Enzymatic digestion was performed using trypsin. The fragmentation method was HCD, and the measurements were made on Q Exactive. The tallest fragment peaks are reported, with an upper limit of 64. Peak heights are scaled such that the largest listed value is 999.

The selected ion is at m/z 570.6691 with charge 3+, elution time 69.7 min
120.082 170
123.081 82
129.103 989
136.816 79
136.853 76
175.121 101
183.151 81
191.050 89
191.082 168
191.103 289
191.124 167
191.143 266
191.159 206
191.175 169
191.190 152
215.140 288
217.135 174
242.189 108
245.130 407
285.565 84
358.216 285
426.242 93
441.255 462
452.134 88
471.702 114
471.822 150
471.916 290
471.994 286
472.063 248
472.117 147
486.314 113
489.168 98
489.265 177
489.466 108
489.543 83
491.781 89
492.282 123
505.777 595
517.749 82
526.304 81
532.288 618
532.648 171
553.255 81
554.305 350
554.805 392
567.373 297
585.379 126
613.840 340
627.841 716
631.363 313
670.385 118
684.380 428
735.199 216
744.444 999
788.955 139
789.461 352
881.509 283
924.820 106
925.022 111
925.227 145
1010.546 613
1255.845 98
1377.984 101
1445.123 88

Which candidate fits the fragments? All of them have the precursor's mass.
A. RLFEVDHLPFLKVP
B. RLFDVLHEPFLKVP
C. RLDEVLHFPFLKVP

Answer: B
Matched b and y ion counts: 6 for A, 11 for B and 6 for C.

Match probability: 99%
Fragment annotation:
120.08 → imm. F
215.14 → y2
217.14 → internal PF-28
242.19 → internal LK
245.13 → internal PF
358.22 → internal PFL
441.26 → b7^2
486.31 → internal PFLK
505.78 → b8^2
532.29 → b4
554.31 → b9^2
554.81 → b9^2 13C
585.38 → internal PFLKV
627.84 → b10^2
631.36 → b5
684.38 → b11^2
744.44 → b6
788.96 → b13-18^2
881.51 → b7
1010.55 → b8